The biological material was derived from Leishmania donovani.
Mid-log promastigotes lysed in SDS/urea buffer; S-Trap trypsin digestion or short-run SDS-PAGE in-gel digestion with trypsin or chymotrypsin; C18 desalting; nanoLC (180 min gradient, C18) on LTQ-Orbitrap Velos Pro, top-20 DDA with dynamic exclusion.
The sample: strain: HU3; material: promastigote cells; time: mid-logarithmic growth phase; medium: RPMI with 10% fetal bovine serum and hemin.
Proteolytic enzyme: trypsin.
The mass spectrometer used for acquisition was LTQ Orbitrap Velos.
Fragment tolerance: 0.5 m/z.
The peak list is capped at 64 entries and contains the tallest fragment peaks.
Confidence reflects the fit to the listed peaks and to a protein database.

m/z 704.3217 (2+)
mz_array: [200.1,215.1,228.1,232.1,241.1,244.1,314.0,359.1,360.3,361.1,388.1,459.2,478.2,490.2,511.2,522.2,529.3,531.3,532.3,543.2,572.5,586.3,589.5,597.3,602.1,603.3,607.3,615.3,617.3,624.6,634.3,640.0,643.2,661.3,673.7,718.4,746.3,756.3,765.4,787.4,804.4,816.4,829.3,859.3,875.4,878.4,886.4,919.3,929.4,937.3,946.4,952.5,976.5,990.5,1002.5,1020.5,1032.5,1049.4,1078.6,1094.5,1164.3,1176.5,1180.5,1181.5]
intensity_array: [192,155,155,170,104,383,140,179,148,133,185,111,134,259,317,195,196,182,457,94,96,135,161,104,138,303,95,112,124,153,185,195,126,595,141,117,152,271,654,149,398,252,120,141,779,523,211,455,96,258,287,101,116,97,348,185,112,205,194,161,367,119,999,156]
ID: NIC[Carbamidomethyl]TYAYYDPK (99%)
Chemical formula: C64H90N14O20S
Theoretical neutral mass: 1406.6177 Da
Precursor error: +7.9 ppm
Explained intensity: 32%
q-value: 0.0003
Precursor neutral mass: 1406.629 Da
Order not shown by the fragments: N1-I2, A6-Y7, P10-K11
Explained peaks: 1180.5 = y9, 919.3 = y7, 244.1 = y2, 1164.3 = b9, 511.2 = y8²⁺, 756.3 = y6, 886.4 = b7, 1049.4 = b8, 522.2 = y4, 200.1 = a2, 634.3 = b5-H2O, 1020.5 = y8, 388.1 = b3, 359.1 = y3, 1181.5 = y9 13C, 228.1 = b2